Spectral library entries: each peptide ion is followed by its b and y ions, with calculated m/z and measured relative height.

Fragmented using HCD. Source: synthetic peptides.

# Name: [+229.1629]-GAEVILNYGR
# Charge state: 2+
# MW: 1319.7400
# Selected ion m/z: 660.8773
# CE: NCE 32
idx, m/z, intensité (%), attribution
1, 699.42, 100.0, b5
2, 586.34, 84.0, b4
3, 926.55, 53.0, b7
4, 487.27, 51.0, b3
5, 812.51, 51.0, b6
6, 175.12, 37.0, y1
7, 834.48, 34.0, y7
8, 622.33, 20.0, y5
9, 735.41, 20.0, y6
10, 963.53, 19.0, y8
11, 358.23, 18.0, b2
12, 287.19, 17.0, b1
13, 1034.56, 16.0, y9
14, 395.20, 12.0, y3
15, 509.25, 12.0, y4
16, 1089.61, 10.0, b8
17, 232.14, 7.0, y2
$$$$

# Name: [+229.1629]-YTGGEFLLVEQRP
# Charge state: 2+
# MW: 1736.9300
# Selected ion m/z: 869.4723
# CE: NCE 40
idx, m/z, intensité (%), attribution
1, 884.44, 100.0, b6
2, 400.23, 99.0, y3
3, 737.37, 84.0, b5
4, 997.52, 80.0, b7
5, 393.23, 64.0, b1
6, 1110.60, 37.0, b8
7, 1345.71, 25.0, y12
8, 494.28, 22.0, b2
9, 1001.58, 19.0, y8
10, 1244.66, 18.0, y11
11, 116.07, 16.0, y1
12, 608.32, 16.0, b4
13, 272.17, 14.0, y2
14, 551.30, 12.0, b3
15, 741.43, 11.0, y6
16, 1209.67, 11.0, b9
17, 529.27, 10.0, y4
18, 628.34, 10.0, y5
19, 811.94, 8.0, b12 2+
20, 854.51, 7.0, y7
21, 1338.71, 7.0, b10
22, 1187.64, 5.0, y10
23, 1466.77, 4.0, b11
24, 1130.62, 3.0, y9
$$$$

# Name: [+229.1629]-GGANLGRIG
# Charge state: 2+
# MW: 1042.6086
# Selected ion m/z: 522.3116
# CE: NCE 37
idx, m/z, intensité (%), attribution
1, 529.29, 100.0, b4
2, 428.25, 91.0, b7 2+
3, 642.38, 37.0, b5
4, 699.40, 36.0, b6
5, 415.25, 16.0, b3
6, 700.41, 15.0, y7
7, 189.12, 12.0, y2
8, 757.43, 11.0, y8
9, 515.33, 8.0, y5
10, 629.37, 8.0, y6
11, 402.25, 7.0, y4
12, 287.19, 5.0, b1
13, 344.21, 5.0, b2
14, 484.80, 4.0, b8 2+
15, 345.22, 3.0, y3
$$$$

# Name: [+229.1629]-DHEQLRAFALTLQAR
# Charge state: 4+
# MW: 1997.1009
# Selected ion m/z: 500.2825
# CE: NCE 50
idx, m/z, intensité (%), attribution
1, 345.20, 100.0, b1
2, 175.12, 84.0, y1
3, 370.18, 51.0, b4 2+
4, 374.21, 51.0, y3
5, 504.77, 49.0, b6 2+
6, 487.30, 42.0, y4
7, 588.35, 37.0, y5
8, 482.26, 36.0, b2
9, 613.83, 30.0, b8 2+
10, 246.16, 29.0, y2
11, 611.30, 25.0, b3
12, 739.36, 16.0, b4
13, 336.85, 15.0, b6 3+
14, 540.29, 15.0, b7 2+
15, 241.63, 11.0, b2 2+
16, 649.35, 11.0, b9 2+
17, 306.15, 10.0, b3 2+
18, 426.72, 10.0, b5 2+
19, 852.44, 8.0, b5
20, 701.43, 5.0, y6
21, 772.47, 4.0, y7
$$$$

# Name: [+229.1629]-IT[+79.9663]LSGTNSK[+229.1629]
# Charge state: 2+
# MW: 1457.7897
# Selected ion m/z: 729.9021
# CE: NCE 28
idx, m/z, intensité (%), attribution
1, 935.54, 100.0, y7
2, 822.45, 79.0, y6
3, 343.25, 73.0, b1
4, 735.42, 48.0, y5
5, 524.27, 38.0, b2
6, 376.28, 33.0, y1
7, 637.35, 23.0, b3
8, 463.31, 17.0, y2
9, 577.35, 15.0, y3
10, 724.38, 13.0, b4
11, 678.40, 12.0, y4
12, 781.41, 5.0, b5
$$$$

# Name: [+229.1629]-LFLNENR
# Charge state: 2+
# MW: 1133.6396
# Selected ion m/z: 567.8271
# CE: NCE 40
idx, m/z, intensité (%), attribution
1, 490.32, 100.0, b2
2, 289.16, 86.0, y2
3, 175.12, 75.0, y1
4, 343.25, 71.0, b1
5, 717.45, 57.0, b4
6, 603.41, 53.0, b3
7, 792.40, 45.0, y6
8, 846.49, 25.0, b5
9, 645.33, 17.0, y5
10, 532.25, 13.0, y4
11, 418.20, 8.0, y3
$$$$

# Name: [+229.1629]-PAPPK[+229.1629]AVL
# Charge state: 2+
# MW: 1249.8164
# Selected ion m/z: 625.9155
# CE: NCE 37
idx, m/z, intensité (%), attribution
1, 853.57, 100.0, y6
2, 398.26, 78.0, b2
3, 560.37, 39.0, b7 2+
4, 510.83, 32.0, b6 2+
5, 756.52, 20.0, y5
6, 475.32, 16.0, b5 2+
7, 924.61, 10.0, y7
8, 231.17, 9.0, y2
9, 427.29, 9.0, y6 2+
10, 659.47, 6.0, y4
11, 495.31, 4.0, b3
12, 327.22, 3.0, b1
$$$$

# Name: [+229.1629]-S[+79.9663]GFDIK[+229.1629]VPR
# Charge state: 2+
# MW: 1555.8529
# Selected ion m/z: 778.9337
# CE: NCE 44
idx, m/z, intensité (%), attribution
1, 841.58, 100.0, y5
2, 272.17, 92.0, y2
3, 175.12, 56.0, y1
4, 421.29, 29.0, y5 2+
5, 371.24, 21.0, y3
6, 728.50, 17.0, y4
7, 956.61, 7.0, y6
8, 1160.70, 7.0, y8
9, 364.75, 6.0, y4 2+
10, 397.17, 6.0, b1
11, 580.85, 5.0, y8 2+
12, 716.29, 4.0, b4
$$$$

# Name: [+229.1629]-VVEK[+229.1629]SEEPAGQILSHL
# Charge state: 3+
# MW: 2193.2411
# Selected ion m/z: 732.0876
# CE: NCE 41
idx, m/z, intensité (%), attribution
1, 630.37, 100.0, b7 2+
2, 806.95, 97.0, b11 2+
3, 269.16, 57.0, y2
4, 742.92, 47.0, b10 2+
5, 565.84, 31.0, b6 2+
6, 714.41, 29.0, b9 2+
7, 356.19, 24.0, y3
8, 329.24, 21.0, b1
9, 678.89, 16.0, b8 2+
10, 863.49, 15.0, b12 2+
11, 457.81, 12.0, b4 2+
12, 557.35, 11.0, b3
13, 428.31, 9.0, b2
14, 1259.72, 9.0, b7
15, 501.32, 7.0, b5 2+
16, 469.28, 5.0, y4
17, 1130.68, 4.0, b6
18, 920.04, 3.0, b13 2+
19, 582.36, 2.0, y5
20, 1001.64, 2.0, b5
21, 1427.81, 2.0, b9
22, 1484.84, 2.0, b10
23, 132.10, 1.0, y1
$$$$

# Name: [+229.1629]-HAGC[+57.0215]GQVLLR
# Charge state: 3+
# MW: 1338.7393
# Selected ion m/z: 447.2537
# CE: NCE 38
idx, m/z, intensité (%), attribution
1, 367.23, 100.0, b1
2, 175.12, 64.0, y1
3, 495.29, 49.0, b3
4, 401.29, 46.0, y3
5, 500.36, 42.0, y4
6, 288.20, 32.0, y2
7, 438.27, 32.0, b2
8, 184.12, 30.0, b1 2+
9, 248.15, 27.0, b3 2+
10, 219.64, 21.0, b2 2+
11, 685.44, 21.0, y6
12, 712.34, 11.0, b5
13, 328.16, 9.0, b4 2+
14, 628.41, 7.0, y5
15, 655.32, 6.0, b4
16, 840.40, 5.0, b6
17, 845.47, 5.0, y7
18, 420.70, 3.0, b6 2+
$$$$

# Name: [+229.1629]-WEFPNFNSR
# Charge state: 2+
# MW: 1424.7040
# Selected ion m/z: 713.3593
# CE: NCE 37
idx, m/z, intensité (%), attribution
1, 545.29, 100.0, b2
2, 692.36, 97.0, b3
3, 881.43, 71.0, y7
4, 734.36, 58.0, y6
5, 1010.47, 48.0, y8
6, 903.46, 47.0, b5
7, 416.25, 40.0, b1
8, 175.12, 36.0, y1
9, 262.15, 13.0, y2
10, 1050.52, 11.0, b6
11, 523.26, 10.0, y4
12, 376.19, 8.0, y3
13, 1164.57, 8.0, b7
14, 637.31, 6.0, y5
15, 789.41, 4.0, b4
$$$$

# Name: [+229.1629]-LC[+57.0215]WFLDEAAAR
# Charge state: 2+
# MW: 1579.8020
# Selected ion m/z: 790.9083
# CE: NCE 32
idx, m/z, intensité (%), attribution
1, 517.27, 100.0, y5
2, 1064.54, 67.0, b6
3, 343.25, 45.0, b1
4, 175.12, 40.0, y1
5, 1238.56, 40.0, y10
6, 388.23, 38.0, y4
7, 836.43, 31.0, b4
8, 503.28, 29.0, b2
9, 1193.59, 22.0, b7
10, 689.36, 21.0, b3
11, 745.38, 21.0, y7
12, 892.45, 21.0, y8
13, 1078.53, 20.0, y9
14, 949.52, 19.0, b5
15, 1264.62, 12.0, b8
16, 1335.66, 12.0, b9
17, 632.30, 11.0, y6
18, 1406.70, 10.0, b10
19, 246.16, 4.0, y2
20, 317.19, 4.0, y3
$$$$

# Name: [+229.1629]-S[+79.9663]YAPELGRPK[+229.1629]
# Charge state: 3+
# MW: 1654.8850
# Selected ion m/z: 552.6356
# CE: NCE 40
idx, m/z, intensité (%), attribution
1, 473.33, 100.0, y2
2, 400.27, 71.0, y5 2+
3, 513.32, 51.0, y7 2+
4, 631.27, 24.0, b3
5, 376.28, 22.0, y1
6, 548.84, 22.0, y8 2+
7, 630.37, 21.0, y9 2+
8, 1025.63, 18.0, y7
9, 237.17, 16.0, y2 2+
10, 397.17, 14.0, b1
11, 857.36, 10.0, b5
12, 343.73, 4.0, y4 2+
13, 560.23, 4.0, b2
14, 592.29, 4.0, b8 2+
15, 464.79, 3.0, y6 2+
16, 799.54, 3.0, y5
17, 1096.67, 3.0, y8
$$$$

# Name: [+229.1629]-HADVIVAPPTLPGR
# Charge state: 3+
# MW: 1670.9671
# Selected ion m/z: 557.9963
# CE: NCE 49
idx, m/z, intensité (%), attribution
1, 553.29, 100.0, b3
2, 652.36, 42.0, b4
3, 277.15, 36.0, b3 2+
4, 640.38, 21.0, y6
5, 737.43, 18.0, y7
6, 329.19, 17.0, y3
7, 367.23, 17.0, b1
8, 765.45, 11.0, b5
9, 175.12, 10.0, y1
10, 438.27, 9.0, b2
11, 543.32, 9.0, y5
12, 326.68, 7.0, b4 2+
13, 442.28, 7.0, y4
14, 320.69, 4.0, y6 2+
15, 369.22, 4.0, y7 2+
16, 808.47, 4.0, y8
17, 184.12, 2.0, b1 2+
18, 219.64, 2.0, b2 2+
19, 907.54, 2.0, y9
20, 864.51, 1.0, b6
$$$$